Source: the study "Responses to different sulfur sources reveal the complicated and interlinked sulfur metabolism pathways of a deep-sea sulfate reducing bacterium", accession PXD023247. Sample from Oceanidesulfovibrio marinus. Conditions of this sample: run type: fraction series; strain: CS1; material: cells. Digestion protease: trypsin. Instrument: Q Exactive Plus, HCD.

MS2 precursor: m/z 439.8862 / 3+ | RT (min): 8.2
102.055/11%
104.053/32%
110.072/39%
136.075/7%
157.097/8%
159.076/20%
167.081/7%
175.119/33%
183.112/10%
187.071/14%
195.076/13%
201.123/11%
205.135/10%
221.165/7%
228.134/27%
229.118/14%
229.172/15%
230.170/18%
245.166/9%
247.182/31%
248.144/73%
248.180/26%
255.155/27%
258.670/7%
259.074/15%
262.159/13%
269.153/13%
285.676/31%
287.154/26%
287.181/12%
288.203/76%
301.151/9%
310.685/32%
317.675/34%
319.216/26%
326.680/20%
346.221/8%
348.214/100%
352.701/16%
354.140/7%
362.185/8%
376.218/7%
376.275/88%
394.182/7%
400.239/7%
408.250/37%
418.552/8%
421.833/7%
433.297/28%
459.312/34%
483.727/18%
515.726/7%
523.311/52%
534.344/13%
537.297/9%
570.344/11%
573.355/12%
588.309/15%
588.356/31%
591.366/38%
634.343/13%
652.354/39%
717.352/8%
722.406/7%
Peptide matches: {"(+229.16)-M(+15.99)SHEGAGDIR": "99%"}
Formula: C50[13C]4H89N16[15N]O19S
Calculated monoisotopic mass: 1316.6346 Da
Precursor error: +1.7 ppm
Share of listed intensity explained: 20%
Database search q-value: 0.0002
Residues whose order the peaks leave open: M1-H3, A6-D8
Fragment ions: {"immonium E": 102.055, "immonium M": 104.053, "immonium H": 110.072, "y1": 175.119, "whole tag": 230.170, "y2": 288.203, "b3^2": 301.151, "b5^2": 394.182, "b2-64": 400.239, "prec-64^3": 418.552, "b8^2": 515.726, "b3-64": 537.297, "y6": 588.309, "y7": 717.352}